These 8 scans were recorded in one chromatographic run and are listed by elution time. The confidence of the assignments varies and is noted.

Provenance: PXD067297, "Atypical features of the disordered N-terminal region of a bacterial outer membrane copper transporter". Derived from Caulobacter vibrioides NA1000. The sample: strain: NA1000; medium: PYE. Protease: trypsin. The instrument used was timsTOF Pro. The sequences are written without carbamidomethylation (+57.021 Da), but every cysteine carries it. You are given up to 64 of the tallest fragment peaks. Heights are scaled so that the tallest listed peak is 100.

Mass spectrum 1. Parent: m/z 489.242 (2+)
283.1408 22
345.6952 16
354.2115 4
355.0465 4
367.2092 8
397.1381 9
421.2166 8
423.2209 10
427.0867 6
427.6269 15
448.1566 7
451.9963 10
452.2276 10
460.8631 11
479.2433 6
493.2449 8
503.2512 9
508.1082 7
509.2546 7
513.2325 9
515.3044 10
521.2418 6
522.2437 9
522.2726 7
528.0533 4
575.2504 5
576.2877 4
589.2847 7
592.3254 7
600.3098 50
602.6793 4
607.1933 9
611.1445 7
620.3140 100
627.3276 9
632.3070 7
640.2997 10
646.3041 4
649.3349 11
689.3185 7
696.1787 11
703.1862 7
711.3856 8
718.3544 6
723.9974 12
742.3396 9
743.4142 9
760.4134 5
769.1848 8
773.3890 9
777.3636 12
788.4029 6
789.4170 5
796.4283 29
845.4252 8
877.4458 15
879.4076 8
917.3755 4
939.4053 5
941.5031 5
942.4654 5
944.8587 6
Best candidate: VTGHGPAPAGGG (confidence 75%)
Observed mass: 976.469 Da
Peak assignments: {"777.3636": "y10", "452.2276": "b5", "620.3140": "b7", "788.4029": "b9", "845.4252": "b10", "423.2209": "b10^2", "760.4134": "a9", "283.1408": "int. PAGG"}

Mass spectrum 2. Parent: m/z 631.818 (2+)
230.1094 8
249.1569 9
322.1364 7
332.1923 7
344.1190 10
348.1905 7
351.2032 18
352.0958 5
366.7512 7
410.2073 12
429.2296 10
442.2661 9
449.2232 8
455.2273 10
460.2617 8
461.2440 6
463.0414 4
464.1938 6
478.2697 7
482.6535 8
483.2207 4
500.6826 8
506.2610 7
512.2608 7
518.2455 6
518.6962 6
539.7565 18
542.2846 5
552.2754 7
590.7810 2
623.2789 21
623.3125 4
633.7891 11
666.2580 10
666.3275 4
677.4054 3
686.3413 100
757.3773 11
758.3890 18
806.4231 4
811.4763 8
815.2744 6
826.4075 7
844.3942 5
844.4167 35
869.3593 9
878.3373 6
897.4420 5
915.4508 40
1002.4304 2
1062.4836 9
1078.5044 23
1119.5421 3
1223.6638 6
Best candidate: ALYASAPAADGAGK (confidence 90%)
Chemical formula: C55H87N15O19
Intensity explained: 48%
Backbone bonds with an ion: 6 of 13
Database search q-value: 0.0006
Observed mass: 1261.621 Da
Peak assignments: {"332.1923": "y4", "686.3413": "y8", "757.3773": "y9", "844.4167": "y10", "915.4508": "y11", "1078.5044": "y12", "539.7565": "y12^2", "348.1905": "b3", "506.2610": "b5", "826.4075": "y10-18", "897.4420": "y11-18", "449.2232": "y11-18^2", "623.3125": "precursor-17^2", "322.1364": "int. YAS", "483.2207": "int. PAADGA"}

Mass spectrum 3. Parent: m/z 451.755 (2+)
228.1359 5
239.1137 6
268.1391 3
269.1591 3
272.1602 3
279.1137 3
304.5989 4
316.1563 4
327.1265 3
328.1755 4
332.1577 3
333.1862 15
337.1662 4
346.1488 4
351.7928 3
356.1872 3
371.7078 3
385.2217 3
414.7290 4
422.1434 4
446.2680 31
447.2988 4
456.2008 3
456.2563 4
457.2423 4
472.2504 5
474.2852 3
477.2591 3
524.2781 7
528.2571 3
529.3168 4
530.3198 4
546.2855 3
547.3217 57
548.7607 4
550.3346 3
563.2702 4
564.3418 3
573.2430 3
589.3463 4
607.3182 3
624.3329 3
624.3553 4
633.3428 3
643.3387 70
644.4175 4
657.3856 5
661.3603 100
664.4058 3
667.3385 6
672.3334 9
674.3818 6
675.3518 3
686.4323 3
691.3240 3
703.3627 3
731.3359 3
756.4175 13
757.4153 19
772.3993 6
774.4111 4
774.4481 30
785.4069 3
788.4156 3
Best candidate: GALNTLSAR (confidence 99%)
Chemical formula: C37H67N13O13
Intensity explained: 50%
Backbone bonds with an ion: 5 of 8
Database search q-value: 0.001
Observed mass: 901.495 Da
Peak assignments: {"333.1862": "y3", "446.2680": "y4", "547.3217": "y5", "661.3603": "y6", "774.4481": "y7", "356.1872": "b4", "457.2423": "b5", "316.1563": "y3-17", "529.3168": "y5-18", "757.4153": "y7-17", "414.7290": "y8-17^2", "272.1602": "int. LSA"}

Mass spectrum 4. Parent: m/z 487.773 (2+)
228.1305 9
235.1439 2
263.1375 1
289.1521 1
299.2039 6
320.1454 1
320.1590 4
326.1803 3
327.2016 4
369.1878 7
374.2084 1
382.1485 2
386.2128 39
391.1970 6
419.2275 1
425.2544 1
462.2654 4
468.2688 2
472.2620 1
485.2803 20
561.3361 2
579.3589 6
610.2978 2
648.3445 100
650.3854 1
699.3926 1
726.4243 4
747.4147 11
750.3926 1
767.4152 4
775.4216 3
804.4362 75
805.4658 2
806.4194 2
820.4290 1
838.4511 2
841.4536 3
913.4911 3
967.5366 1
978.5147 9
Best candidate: AVGVYVPGGR (confidence 99%)
Chemical formula: C44H71N13O12
Intensity explained: 80%
Backbone bonds with an ion: 5 of 9
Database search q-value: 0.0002
Observed mass: 973.531 Da
Peak assignments: {"386.2128": "y4", "485.2803": "y5", "648.3445": "y6", "747.4147": "y7", "374.2084": "y7^2", "804.4362": "y8", "228.1305": "b3", "327.2016": "b4", "369.1878": "y4-17", "299.2039": "a4", "235.1439": "int. VY-28", "263.1375": "int. VY", "320.1590": "int. GVY", "419.2275": "int. VGVY"}

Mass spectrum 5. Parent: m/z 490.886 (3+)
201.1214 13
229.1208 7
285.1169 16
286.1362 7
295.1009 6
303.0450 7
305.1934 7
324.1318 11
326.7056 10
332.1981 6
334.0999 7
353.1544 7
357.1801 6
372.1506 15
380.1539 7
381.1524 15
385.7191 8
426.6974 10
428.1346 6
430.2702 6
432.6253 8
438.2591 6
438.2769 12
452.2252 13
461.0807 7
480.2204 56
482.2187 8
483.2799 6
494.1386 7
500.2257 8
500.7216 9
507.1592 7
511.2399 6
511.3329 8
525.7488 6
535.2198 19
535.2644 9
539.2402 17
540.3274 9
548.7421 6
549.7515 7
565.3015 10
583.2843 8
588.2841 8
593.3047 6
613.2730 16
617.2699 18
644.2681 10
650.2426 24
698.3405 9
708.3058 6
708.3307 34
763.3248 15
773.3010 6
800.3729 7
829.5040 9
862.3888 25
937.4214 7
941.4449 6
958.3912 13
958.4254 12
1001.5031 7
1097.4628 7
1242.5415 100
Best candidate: DLGADHVIDYSHE (confidence 99%)
Chemical formula: C63H91N17O24
Intensity explained: 42%
Backbone bonds with an ion: 10 of 12
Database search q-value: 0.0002
Observed mass: 1469.636 Da
Peak assignments: {"285.1169": "y2", "372.1506": "y3", "535.2198": "y4", "650.2426": "y5", "763.3248": "y6", "862.3888": "y7", "500.2257": "y8^2", "1242.5415": "y11", "229.1208": "b2", "286.1362": "b3", "357.1801": "b4", "708.3307": "b7", "548.7421": "y9-18^2", "201.1214": "a2", "324.1318": "int. ADH", "381.1524": "int. GADH"}

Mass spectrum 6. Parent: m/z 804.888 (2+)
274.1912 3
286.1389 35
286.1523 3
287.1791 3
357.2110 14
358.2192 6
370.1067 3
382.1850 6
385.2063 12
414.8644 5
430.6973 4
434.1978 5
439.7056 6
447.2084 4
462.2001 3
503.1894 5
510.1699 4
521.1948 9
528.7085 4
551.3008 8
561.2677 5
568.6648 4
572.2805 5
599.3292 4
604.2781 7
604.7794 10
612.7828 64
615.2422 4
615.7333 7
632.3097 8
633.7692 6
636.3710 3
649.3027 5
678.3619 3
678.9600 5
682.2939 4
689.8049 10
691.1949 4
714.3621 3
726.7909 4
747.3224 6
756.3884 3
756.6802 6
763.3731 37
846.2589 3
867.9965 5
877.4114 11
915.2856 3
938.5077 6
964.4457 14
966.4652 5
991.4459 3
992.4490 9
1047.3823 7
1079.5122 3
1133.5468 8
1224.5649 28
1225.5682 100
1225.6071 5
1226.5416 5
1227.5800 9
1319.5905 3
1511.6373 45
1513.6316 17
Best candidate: VDAVPYSNPDNYVR (confidence 99%)
Chemical formula: C71H105N19O24
Intensity explained: 39%
Backbone bonds with an ion: 7 of 13
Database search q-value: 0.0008
Observed mass: 1607.761 Da
Peak assignments: {"274.1912": "y2", "551.3008": "y4", "763.3731": "y6", "877.4114": "y7", "964.4457": "y8", "1224.5649": "y10", "612.7828": "y10^2", "286.1389": "b3", "385.2063": "b4", "649.3027": "y5-17", "430.6973": "y7-17^2", "604.2781": "y10-17^2", "357.2110": "a4", "462.2001": "int. PYSN", "604.7794": "y10-17^2 M+1"}

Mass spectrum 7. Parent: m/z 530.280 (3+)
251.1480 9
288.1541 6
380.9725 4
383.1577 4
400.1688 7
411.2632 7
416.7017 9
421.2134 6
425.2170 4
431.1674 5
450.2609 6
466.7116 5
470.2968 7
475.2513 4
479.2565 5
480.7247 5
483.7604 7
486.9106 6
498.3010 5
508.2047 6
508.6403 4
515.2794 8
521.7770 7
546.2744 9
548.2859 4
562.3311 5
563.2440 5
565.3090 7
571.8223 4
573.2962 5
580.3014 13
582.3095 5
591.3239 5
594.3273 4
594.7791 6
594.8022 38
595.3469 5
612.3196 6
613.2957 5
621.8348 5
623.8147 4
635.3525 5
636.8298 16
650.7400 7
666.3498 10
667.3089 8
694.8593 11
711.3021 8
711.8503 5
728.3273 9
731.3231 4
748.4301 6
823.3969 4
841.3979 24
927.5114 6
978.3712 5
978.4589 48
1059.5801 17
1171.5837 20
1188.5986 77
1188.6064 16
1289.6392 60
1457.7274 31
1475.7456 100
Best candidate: ISVTPLHIDLTHNE (confidence 99%)
Chemical formula: C70H113N19O23
Intensity explained: 64%
Backbone bonds with an ion: 9 of 13
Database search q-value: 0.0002
Observed mass: 1587.818 Da
Peak assignments: {"613.2957": "y5", "728.3273": "y6", "841.3979": "y7", "421.2134": "y7^2", "978.4589": "y8", "546.2744": "y9^2", "1188.5986": "y10", "594.8022": "y10^2", "1289.6392": "y11", "694.8593": "y12^2", "1475.7456": "y13", "498.3010": "b5", "748.4301": "b7", "711.3021": "y6-17", "823.3969": "y7-18", "480.7247": "y8-18^2", "1171.5837": "y10-17", "1457.7274": "y13-18", "470.2968": "a5", "251.1480": "int. LH", "288.1541": "int. SVT", "479.2565": "int. LHID"}

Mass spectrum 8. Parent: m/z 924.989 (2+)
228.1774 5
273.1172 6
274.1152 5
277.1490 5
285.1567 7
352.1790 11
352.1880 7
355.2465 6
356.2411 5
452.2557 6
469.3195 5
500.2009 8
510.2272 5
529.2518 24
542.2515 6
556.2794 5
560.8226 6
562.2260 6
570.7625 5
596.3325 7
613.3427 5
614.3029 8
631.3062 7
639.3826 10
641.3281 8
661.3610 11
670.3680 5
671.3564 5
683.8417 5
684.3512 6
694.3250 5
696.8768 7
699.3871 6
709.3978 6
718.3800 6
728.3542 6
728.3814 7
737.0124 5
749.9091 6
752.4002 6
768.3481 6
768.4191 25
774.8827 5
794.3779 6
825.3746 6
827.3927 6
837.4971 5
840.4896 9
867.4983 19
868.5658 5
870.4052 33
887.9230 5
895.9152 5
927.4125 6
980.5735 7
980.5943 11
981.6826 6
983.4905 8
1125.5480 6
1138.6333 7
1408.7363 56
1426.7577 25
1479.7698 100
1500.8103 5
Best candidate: LLIQNGEVITGSNSALYG (confidence 90%)
Chemical formula: C81H133N21O28
Intensity explained: 41%
Backbone bonds with an ion: 8 of 17
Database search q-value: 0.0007
Observed mass: 1847.963 Da
Peak assignments: {"352.1880": "y3", "768.3481": "y8", "639.3826": "b6", "768.4191": "b7", "867.4983": "b8", "980.5735": "b9", "1138.6333": "b11", "1426.7577": "b14", "1408.7363": "b14-18", "1479.7698": "b15-18", "273.1172": "int. NSA"}